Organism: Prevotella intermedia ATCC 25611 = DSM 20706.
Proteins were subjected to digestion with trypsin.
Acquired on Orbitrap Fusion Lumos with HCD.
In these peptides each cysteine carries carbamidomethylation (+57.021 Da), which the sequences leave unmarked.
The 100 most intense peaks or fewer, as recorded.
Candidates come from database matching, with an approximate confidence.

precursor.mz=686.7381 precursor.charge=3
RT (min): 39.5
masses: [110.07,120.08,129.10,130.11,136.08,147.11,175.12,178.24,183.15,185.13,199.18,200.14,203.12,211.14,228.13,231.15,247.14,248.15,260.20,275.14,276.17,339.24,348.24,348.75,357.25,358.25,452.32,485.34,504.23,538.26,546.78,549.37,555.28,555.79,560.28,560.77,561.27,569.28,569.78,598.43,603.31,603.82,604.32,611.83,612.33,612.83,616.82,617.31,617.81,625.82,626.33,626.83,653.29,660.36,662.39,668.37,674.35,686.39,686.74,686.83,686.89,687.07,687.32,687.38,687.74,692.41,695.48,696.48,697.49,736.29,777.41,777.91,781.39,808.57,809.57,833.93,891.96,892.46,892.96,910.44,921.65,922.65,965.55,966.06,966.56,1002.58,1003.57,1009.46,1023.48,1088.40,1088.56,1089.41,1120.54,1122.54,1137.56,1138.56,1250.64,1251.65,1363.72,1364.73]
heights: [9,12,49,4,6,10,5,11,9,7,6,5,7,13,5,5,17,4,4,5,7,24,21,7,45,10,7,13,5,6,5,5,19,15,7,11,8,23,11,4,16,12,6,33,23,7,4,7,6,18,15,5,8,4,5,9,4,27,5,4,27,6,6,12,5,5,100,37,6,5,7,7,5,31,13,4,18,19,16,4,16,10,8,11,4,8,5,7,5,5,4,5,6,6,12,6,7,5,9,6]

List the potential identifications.
1) KFFDDKENLIIPIKPLK	0.99

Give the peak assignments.
- 120.08: immonium F
- 129.10: y1-H2O
- 130.11: y1-H2O isotope
- 147.11: y1
- 183.15: IP-CO internal
- 200.14: NL-CO internal
- 203.12: b3-H2O++
- 211.14: IP internal
- 228.13: NL internal
- 260.20: y2
- 276.17: b2
- 339.24: y3-H2O
- 348.24: y6++
- 348.75: y6++ isotope
- 357.25: y3
- 358.25: y3 isotope
- 452.32: IPIK internal
- 485.34: y4
- 504.23: b8-NH3++
- 538.26: b4
- 549.37: PIKPL internal
- 560.28: b9-H2O++
- 560.77: b9-NH3++
- 561.27: b9-NH3++ isotope
- 569.28: b9++
- 569.78: b9++ isotope
- 598.43: y5
- 616.82: b10-H2O++
- 617.31: b10-NH3++
- 617.81: b10-NH3++ isotope
- 625.82: b10++
- 626.33: b10++ isotope
- 626.83: b10++ 2nd isotope
- 653.29: b5
- 686.74: precursor+++
- 687.07: precursor+++ isotope
- 695.48: y6
- 696.48: y6 isotope
- 697.49: y6 2nd isotope
- 781.39: b6
- 808.57: y7
- 809.57: y7 isotope
- 921.65: y8
- 922.65: y8 isotope
- 965.55: y16++
- 966.06: y16++ isotope
- 966.56: y16++ 2nd isotope
- 1120.54: b9-NH3
- 1137.56: b9
- 1138.56: b9 isotope
- 1250.64: b10
- 1251.65: b10 isotope
- 1363.72: b11
- 1364.73: b11 isotope

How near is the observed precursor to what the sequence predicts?
Computed m/z 686.7381, giving 0.0 ppm error.

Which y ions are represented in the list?
y1, y2, y3, y4, y5, y6, y7, y8 and y16.

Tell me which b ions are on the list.
b2, b4, b5, b6, b9, b10 and b11.